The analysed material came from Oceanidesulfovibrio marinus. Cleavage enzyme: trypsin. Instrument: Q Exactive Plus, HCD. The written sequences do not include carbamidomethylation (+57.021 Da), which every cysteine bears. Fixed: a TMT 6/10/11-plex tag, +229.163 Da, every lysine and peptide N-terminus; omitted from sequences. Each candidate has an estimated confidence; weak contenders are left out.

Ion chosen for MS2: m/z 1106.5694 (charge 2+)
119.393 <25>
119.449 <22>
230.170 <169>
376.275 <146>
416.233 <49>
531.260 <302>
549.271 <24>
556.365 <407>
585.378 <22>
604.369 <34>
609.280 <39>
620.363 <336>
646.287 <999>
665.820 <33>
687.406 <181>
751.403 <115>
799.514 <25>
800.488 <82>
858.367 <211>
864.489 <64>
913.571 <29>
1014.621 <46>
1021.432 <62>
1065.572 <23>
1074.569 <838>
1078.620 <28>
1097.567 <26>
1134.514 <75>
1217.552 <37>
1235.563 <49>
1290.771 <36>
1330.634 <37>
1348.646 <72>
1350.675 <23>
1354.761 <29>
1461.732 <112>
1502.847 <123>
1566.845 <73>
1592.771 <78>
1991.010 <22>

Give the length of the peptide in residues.
The peptide is 15 residues long.

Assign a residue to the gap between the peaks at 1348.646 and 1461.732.
Taking the difference yields 113.086, in agreement with leucine or isoleucine (L/I), residue mass 113.084.

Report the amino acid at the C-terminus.
Lysine (K).

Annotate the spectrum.
ion	m/z
y1	376.275
y3	620.363
y4	751.403
y5	864.489
y7	1078.620
y9	1354.761
y11	1566.845
b2	416.233
b3	531.260
b4	646.287
b6	858.367
b7	1021.432
b8	1134.514
b9	1235.563
b10	1348.646
b11	1461.732
b12	1592.771
y3-CH4SO	556.365
y4-CH4SO	687.406
y5-CH4SO	800.488
y6-CH4SO	913.571
y7-CH4SO	1014.621
y9-CH4SO	1290.771
y11-CH4SO	1502.847
b9-H2O	1217.552
b10-H2O	1330.634
prec-CH4SO++	1074.569
prec-H2O++	1097.567
whole tag	230.170

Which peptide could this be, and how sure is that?
1) GEDDPDYLTIIMPM(+15.99)K (98%)

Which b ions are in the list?
b2, b3, b4, b6, b7, b8, b9, b10, b11 and b12.